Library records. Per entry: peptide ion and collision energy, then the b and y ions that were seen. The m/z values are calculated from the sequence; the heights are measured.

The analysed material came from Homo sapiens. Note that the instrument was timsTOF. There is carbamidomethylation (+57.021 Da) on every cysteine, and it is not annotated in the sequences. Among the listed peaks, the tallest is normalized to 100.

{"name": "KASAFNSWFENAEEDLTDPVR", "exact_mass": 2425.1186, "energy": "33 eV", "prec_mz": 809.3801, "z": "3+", "moz": [358.208, 371.240, 446.719, 472.738, 486.267, 505.277, 520.253, 537.259, 572.778, 584.775, 587.315, 619.320, 629.799, 641.796, 677.315, 694.320, 700.399, 706.352, 741.836, 767.855, 806.357, 815.426, 863.871, 892.431, 904.410, 920.413, 944.468, 961.432, 970.937, 1028.450, 1034.966, 1039.500, 1073.511, 1076.977, 1126.511, 1144.548, 1149.519, 1168.542, 1258.591, 1282.585, 1387.634, 1611.707], "i": [60, 46, 31, 67, 100, 31, 43, 45, 34, 48, 75, 53, 59, 70, 78, 44, 44, 48, 22, 20, 31, 52, 51, 37, 35, 40, 79, 32, 61, 58, 21, 36, 70, 20, 46, 23, 33, 29, 47, 38, 10, 14], "label": ["b4", "y3", "b8++", "y8++", "y4", "b5", "b9++", "y9++", "y10++", "b10++", "y5", "b6", "y11++", "b11++", "b12++", "y12++", "y6", "b7", "b13++", "y13++", "b14++", "y7", "b15++", "b8", "y15++", "b16++", "y8", "y16++", "b17++", "b18++", "y17++", "b9", "y9", "b19++", "b20++", "y10", "y20++", "b10", "y11", "b11", "y12", "b14"]}

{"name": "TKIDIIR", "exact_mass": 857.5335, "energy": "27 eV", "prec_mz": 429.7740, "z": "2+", "moz": [230.150, 288.203, 343.234, 401.287, 458.261, 516.314, 571.345, 629.398, 684.429, 757.493], "i": [7, 7, 11, 27, 5, 34, 4, 100, 4, 14], "label": ["b2", "y2", "b3", "y3", "b4", "y4", "b5", "y5", "b6", "y6"]}

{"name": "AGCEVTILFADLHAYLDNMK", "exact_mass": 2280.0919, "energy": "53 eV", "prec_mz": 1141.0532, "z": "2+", "moz": [278.153, 289.096, 392.196, 418.139, 507.223, 517.208, 618.255, 620.307, 731.339, 783.371, 844.423, 854.408, 991.467, 991.492, 1062.529, 1104.551, 1177.556, 1219.578, 1290.615, 1290.640, 1427.699, 1437.683, 1498.736, 1550.767], "i": [38, 41, 15, 100, 79, 48, 32, 28, 69, 36, 21, 39, 20, 27, 33, 27, 34, 32, 36, 15, 22, 21, 33, 16], "label": ["y2", "b3", "y3", "b4", "y4", "b5", "b6", "y5", "b7", "y6", "b8", "y7", "y8", "b9", "b10", "y9", "b11", "y10", "y11", "b12", "b13", "y12", "b14", "y13"]}

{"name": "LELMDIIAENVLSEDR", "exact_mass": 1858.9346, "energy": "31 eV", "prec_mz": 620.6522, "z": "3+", "moz": [356.218, 506.221, 602.285, 619.305, 687.349, 715.370, 718.373, 828.454, 832.416, 961.458, 1032.496, 1145.580, 1373.691], "i": [48, 59, 25, 100, 37, 34, 37, 45, 38, 24, 31, 58, 40], "label": ["b3", "y4", "b5", "y5", "y12++", "b6", "y6", "b7", "y7", "y8", "y9", "y10", "y12"]}

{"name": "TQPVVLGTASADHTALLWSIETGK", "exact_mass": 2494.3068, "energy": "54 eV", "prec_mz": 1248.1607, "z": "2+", "moz": [305.182, 426.235, 434.225, 547.309, 634.341, 638.387, 695.409, 796.456, 867.493, 954.525, 1355.732, 1628.828], "i": [100, 72, 73, 70, 56, 50, 87, 58, 41, 36, 46, 22], "label": ["y3", "b4", "y4", "y5", "y6", "b6", "b7", "b8", "b9", "b10", "y12", "y15"]}

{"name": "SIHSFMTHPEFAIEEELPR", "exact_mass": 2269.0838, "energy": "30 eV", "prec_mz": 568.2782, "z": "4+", "moz": [272.172, 338.182, 385.256, 514.298, 572.283, 584.266, 643.341, 657.800, 693.319, 749.861, 772.384, 814.382, 885.468, 941.430, 1314.594, 1385.631], "i": [48, 47, 27, 25, 34, 100, 95, 18, 29, 50, 48, 15, 17, 19, 18, 23], "label": ["y2", "b3", "y3", "y4", "b5", "b10++", "y5", "b11++", "b12++", "b13++", "y6", "b14++", "y7", "b8", "b11", "b12"]}

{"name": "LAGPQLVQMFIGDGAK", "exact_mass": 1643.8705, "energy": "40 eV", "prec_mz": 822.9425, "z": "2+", "moz": [218.150, 242.150, 275.171, 339.203, 390.198, 447.220, 467.261, 560.304, 580.345, 679.414, 707.372, 807.472, 838.413, 938.513, 966.471, 1065.540, 1085.581, 1178.624, 1198.665, 1255.687, 1306.682, 1370.714, 1403.735, 1427.735, 1460.757, 1498.772, 1531.794], "i": [4, 4, 17, 11, 11, 58, 31, 28, 36, 31, 38, 10, 36, 9, 100, 64, 13, 14, 2, 3, 5, 4, 3, 2, 4, 2, 5], "label": ["y2", "b3", "y3", "b4", "y4", "y5", "b5", "y6", "b6", "b7", "y7", "b8", "y8", "b9", "y9", "y10", "b10", "y11", "b11", "b12", "y12", "b13", "y13", "b14", "y14", "b15", "y15"]}

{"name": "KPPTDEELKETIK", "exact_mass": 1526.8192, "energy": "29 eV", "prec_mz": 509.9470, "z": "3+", "moz": [226.155, 309.695, 334.666, 361.245, 366.237, 490.287, 495.279, 539.282, 584.298, 603.317, 618.382, 634.822, 651.843, 668.325, 691.364, 700.369, 731.466, 797.368, 860.509, 910.452, 989.551, 1104.578, 1167.589, 1205.626, 1302.679], "i": [9, 21, 49, 23, 29, 35, 30, 19, 17, 22, 17, 30, 81, 13, 32, 100, 18, 22, 14, 13, 36, 14, 13, 23, 21], "label": ["b2", "y5++", "b6++", "y3", "y6++", "y4", "y8++", "b5", "b10++", "y10++", "y5", "b11++", "y11++", "b6", "b12++", "y12++", "y6", "b7", "y7", "b8", "y8", "y9", "b10", "y10", "y11"]}

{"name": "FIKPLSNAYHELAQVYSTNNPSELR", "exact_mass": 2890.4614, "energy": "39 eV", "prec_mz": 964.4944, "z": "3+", "moz": [504.278, 601.330, 650.838, 704.347, 707.380, 715.373, 742.898, 806.928, 829.416, 856.462, 930.464, 937.994, 981.510, 1017.496, 1032.033, 1171.626, 1180.559, 1252.114, 1279.628, 1316.162], "i": [51, 76, 84, 66, 64, 36, 54, 83, 34, 100, 23, 46, 40, 72, 49, 23, 54, 46, 31, 66], "label": ["y4", "y5", "b11++", "y12++", "b12++", "y6", "b13++", "b14++", "y7", "b15++", "y8", "b16++", "b17++", "y9", "b18++", "b10", "y10", "y22++", "y11", "y23++"]}

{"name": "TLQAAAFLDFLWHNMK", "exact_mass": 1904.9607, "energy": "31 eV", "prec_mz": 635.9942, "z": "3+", "moz": [215.139, 343.198, 529.255, 711.355, 715.334, 746.874, 782.392, 828.419, 846.422, 975.487, 1090.514, 1203.598, 1350.666], "i": [53, 20, 100, 38, 22, 32, 53, 55, 69, 26, 20, 41, 13], "label": ["b2", "b3", "y4", "y11++", "y5", "y12++", "y13++", "y6", "y14++", "y7", "y8", "y9", "y10"]}

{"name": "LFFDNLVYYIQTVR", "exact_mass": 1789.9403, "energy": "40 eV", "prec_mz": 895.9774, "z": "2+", "moz": [261.160, 375.235, 503.294, 616.378, 637.298, 750.382, 779.441, 849.451, 942.504, 1012.514, 1041.573, 1154.657, 1175.577, 1268.700, 1383.727, 1530.795], "i": [58, 59, 70, 74, 53, 61, 71, 60, 89, 100, 83, 45, 28, 62, 41, 22], "label": ["b2", "y3", "y4", "y5", "b5", "b6", "y6", "b7", "y7", "b8", "y8", "y9", "b9", "y10", "y11", "y12"]}

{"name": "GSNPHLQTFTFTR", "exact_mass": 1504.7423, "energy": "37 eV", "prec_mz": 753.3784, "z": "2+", "moz": [259.104, 493.215, 524.283, 606.299, 671.351, 734.358, 772.399, 835.406, 900.457, 1013.541, 1083.522, 1150.600, 1230.590, 1247.653, 1331.638], "i": [50, 78, 59, 100, 54, 39, 38, 34, 47, 21, 19, 47, 33, 35, 36], "label": ["b3", "b5", "y4", "b6", "y5", "b7", "y6", "b8", "y7", "y8", "b10", "y9", "b11", "y10", "b12"]}

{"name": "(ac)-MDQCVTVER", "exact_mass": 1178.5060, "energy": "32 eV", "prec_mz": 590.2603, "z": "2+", "moz": [304.162, 403.230, 417.144, 504.278, 577.174, 603.346, 763.377, 891.435, 1006.462], "i": [77, 38, 40, 94, 22, 29, 100, 46, 60], "label": ["y2", "y3", "b3", "y4", "b4", "y5", "y6", "y7", "y8"]}

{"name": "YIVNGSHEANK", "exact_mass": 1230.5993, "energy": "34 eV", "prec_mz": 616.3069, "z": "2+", "moz": [261.156, 277.155, 332.193, 461.235, 490.266, 598.294, 685.326, 742.348, 856.391, 900.421, 955.459, 971.458, 1068.543, 1085.501], "i": [41, 32, 52, 41, 14, 43, 25, 98, 93, 14, 100, 25, 23, 19], "label": ["y2", "b2", "y3", "y4", "b4", "y5", "y6", "y7", "y8", "b8", "y9", "b9", "y10", "b10"]}